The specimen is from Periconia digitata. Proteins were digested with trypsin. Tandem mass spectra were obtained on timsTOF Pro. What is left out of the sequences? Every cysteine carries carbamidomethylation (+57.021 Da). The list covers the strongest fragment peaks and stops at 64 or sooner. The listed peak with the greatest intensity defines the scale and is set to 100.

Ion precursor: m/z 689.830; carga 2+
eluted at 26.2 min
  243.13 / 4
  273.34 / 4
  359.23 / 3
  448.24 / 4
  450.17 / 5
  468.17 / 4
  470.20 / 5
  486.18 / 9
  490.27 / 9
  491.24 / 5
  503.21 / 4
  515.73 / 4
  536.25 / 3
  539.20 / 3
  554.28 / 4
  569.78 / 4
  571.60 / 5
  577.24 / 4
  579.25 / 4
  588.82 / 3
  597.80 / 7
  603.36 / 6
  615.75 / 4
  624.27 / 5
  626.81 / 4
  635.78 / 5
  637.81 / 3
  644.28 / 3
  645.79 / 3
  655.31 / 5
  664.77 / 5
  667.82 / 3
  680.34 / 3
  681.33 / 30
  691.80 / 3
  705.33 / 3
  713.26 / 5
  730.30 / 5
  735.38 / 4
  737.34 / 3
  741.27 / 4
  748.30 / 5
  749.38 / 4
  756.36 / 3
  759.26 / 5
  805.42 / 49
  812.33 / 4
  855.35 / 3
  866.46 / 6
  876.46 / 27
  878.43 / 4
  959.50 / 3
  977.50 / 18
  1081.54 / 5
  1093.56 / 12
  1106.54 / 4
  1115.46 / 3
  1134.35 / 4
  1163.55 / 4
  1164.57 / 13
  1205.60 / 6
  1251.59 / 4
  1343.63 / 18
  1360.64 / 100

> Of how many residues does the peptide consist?
13 residues long.

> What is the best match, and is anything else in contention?
QSGETADSLMALR [99%]

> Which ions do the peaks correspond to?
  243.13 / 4 none
  273.34 / 4 none
  359.23 / 3 y3
  448.24 / 4 none
  450.17 / 5 none
  468.17 / 4 none
  470.20 / 5 none
  486.18 / 9 b5-NH3
  490.27 / 9 y4
  491.24 / 5 none
  503.21 / 4 b5
  515.73 / 4 none
  536.25 / 3 none
  539.20 / 3 none
  554.28 / 4 none
  569.78 / 4 none
  571.60 / 5 none
  577.24 / 4 none
  579.25 / 4 none
  588.82 / 3 none
  597.80 / 7 none
  603.36 / 6 y5
  615.75 / 4 none
  624.27 / 5 none
  626.81 / 4 none
  635.78 / 5 none
  637.81 / 3 none
  644.28 / 3 none
  645.79 / 3 none
  655.31 / 5 none
  664.77 / 5 none
  667.82 / 3 none
  680.34 / 3 none
  681.33 / 30 parent-NH3++
  691.80 / 3 none
  705.33 / 3 none
  713.26 / 5 none
  730.30 / 5 none
  735.38 / 4 none
  737.34 / 3 none
  741.27 / 4 none
  748.30 / 5 none
  749.38 / 4 none
  756.36 / 3 none
  759.26 / 5 b8-NH3
  805.42 / 49 y7
  812.33 / 4 none
  855.35 / 3 none
  866.46 / 6 none
  876.46 / 27 y8
  878.43 / 4 none
  959.50 / 3 y9-H2O
  977.50 / 18 y9
  1081.54 / 5 none
  1093.56 / 12 none
  1106.54 / 4 y10
  1115.46 / 3 none
  1134.35 / 4 none
  1163.55 / 4 y11
  1164.57 / 13 none
  1205.60 / 6 none
  1251.59 / 4 none
  1343.63 / 18 none
  1360.64 / 100 none

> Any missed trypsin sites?
No missed sites.

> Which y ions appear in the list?
y3, y4, y5, y7, y8, y9, y10 and y11.